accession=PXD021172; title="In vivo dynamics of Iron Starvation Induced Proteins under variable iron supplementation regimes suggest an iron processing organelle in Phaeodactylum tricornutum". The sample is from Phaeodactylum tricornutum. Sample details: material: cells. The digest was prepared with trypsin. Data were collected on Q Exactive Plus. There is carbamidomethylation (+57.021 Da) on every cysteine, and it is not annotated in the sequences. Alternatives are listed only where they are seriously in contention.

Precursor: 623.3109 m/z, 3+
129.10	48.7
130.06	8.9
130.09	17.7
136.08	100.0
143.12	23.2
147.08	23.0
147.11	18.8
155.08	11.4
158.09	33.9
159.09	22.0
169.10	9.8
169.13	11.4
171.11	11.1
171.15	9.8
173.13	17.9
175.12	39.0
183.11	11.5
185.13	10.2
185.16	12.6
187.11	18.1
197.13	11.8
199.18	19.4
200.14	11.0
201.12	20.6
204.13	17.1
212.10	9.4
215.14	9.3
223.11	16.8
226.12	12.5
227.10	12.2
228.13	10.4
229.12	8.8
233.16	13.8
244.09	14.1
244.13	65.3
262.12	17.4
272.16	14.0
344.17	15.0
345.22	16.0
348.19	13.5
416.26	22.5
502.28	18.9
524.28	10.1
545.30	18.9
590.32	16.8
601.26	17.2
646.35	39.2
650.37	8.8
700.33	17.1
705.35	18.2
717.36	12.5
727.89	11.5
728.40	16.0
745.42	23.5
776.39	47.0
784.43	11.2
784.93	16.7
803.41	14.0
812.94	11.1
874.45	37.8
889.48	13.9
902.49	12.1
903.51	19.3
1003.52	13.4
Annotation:
y1-H2O+: 129.10
y1-NH3+: 130.09
y1+: 147.11
y2-NH3+: 187.11
y2+: 204.13
b2+: 244.09
y4+: 348.19
y6+: 590.32
b5-H2O+: 601.26
b6-H2O+: 700.33
y7+: 705.35
y8+: 776.39
y9+: 889.48
y10+: 1003.52
Candidate sequences:
1. QDFIDVFNIADNKGSGK	99%
Formula: C82H126N22O28
Share of listed intensity explained: 24%
Backbone bonds with an ion: 9 of 16
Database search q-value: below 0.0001
Protein match: Cyclic nucleotide-binding domain-containing protein (PTTT1_LOCUS32015, A0A8J9SQF1)
Residues: 483-499
Organism: Phaeodactylum tricornutum
Precursor neutral mass: 1866.911 Da